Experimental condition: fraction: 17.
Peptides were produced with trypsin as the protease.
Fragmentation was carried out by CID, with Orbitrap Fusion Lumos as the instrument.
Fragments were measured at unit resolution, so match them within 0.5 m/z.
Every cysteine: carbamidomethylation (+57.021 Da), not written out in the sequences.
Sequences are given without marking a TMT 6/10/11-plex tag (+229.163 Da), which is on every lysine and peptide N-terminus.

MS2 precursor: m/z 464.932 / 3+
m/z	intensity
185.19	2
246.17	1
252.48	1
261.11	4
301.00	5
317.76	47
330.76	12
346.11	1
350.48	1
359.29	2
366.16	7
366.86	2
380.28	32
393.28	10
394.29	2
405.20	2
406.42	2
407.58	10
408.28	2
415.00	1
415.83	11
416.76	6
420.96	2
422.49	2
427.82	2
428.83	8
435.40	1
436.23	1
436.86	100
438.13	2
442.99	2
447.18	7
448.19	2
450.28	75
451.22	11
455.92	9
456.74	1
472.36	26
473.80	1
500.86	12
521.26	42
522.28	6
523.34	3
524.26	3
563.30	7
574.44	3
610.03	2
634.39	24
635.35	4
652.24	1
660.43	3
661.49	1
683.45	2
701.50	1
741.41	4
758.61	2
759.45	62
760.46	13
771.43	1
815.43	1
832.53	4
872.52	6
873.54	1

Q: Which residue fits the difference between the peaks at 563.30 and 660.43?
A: gap=97.13; residue=proline (P); residue mass=97.05

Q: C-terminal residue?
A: Arginine, written R.

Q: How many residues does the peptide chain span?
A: The peptide is 11 residues long.

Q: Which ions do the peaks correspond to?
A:
  393.28 y3 +FAR
  450.28 y4 +G
  521.26 y5 +A
  261.11 y5++
  634.39 y6 +L
  317.76 y6++
  415.83 y8++ +PV
  563.30 b3 +FGE
  660.43 b4 +P
  330.76 b4++
  759.45 b5 +V
  380.28 b5++
  872.52 b6 +L
  436.86 b6++
  472.36 b7++ +A
  500.86 b8++ +G
  574.44 b9++ +F
  610.03 b10++ +A
  741.41 b5-H2O
  427.82 b6-H2O++
  394.29 y3 M+1
  451.22 y4 M+1
  522.28 y5 M+1
  635.35 y6 M+1
  661.49 b4 M+1
  760.46 b5 M+1
  873.54 b6 M+1

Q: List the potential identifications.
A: FGEPVLAGFAR
Reliability: 99%